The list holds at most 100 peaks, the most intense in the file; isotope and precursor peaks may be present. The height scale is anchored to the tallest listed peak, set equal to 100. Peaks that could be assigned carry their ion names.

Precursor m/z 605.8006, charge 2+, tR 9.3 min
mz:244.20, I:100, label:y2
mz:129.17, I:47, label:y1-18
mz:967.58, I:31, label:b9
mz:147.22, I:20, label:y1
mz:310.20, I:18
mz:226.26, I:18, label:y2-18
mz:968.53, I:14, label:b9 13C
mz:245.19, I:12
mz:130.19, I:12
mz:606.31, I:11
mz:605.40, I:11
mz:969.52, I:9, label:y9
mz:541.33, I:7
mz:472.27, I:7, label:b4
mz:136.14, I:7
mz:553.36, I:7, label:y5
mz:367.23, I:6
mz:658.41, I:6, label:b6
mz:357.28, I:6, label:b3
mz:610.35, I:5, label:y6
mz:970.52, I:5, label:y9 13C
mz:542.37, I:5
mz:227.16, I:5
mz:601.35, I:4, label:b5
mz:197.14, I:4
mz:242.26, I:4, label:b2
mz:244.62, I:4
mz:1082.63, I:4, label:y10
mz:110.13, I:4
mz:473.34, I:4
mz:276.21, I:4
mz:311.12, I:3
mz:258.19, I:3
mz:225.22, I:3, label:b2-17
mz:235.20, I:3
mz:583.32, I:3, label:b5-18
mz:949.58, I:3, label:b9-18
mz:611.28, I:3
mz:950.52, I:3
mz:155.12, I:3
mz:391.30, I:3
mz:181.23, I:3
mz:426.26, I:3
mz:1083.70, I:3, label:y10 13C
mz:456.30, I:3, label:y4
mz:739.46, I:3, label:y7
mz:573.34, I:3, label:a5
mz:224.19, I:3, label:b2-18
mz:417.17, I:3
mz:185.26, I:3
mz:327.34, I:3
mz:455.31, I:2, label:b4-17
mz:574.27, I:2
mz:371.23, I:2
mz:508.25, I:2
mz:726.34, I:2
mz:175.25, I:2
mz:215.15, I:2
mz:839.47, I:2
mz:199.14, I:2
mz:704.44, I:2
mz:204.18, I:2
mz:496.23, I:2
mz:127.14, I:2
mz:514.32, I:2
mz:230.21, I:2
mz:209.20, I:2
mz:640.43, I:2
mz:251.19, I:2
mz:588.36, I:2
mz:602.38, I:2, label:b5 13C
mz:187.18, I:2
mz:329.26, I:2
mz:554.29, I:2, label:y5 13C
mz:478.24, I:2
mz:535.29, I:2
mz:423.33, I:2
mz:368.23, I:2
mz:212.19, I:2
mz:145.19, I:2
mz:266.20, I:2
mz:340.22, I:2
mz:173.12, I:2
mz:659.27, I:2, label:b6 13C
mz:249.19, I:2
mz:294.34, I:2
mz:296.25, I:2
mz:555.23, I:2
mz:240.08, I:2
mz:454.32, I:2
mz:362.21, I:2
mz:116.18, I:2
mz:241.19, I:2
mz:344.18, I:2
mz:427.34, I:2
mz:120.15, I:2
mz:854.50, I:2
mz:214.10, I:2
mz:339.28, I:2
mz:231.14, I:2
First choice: KLDDEGPPDPK [almost certain, 99%]
PTMs: none; Elemental formula: C52H83N13O20; Calculated monoisotopic mass: 1209.5877 Da; Mass error: -0.9 ppm; Matched intensity: 57%; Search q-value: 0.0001; Observed mass: 1209.587 Da; Residues whose order the peaks leave open: P8-D9

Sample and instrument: Sample species: Apis mellifera. Recorded for this sample: material: hemocytes; extract: cell-surface tryptic shaving peptides. The peptides result from digestion with trypsin. Measured on Orbitrap Exploris 240 (HCD). Fragments were measured at unit resolution, so match them within 0.5 m/z.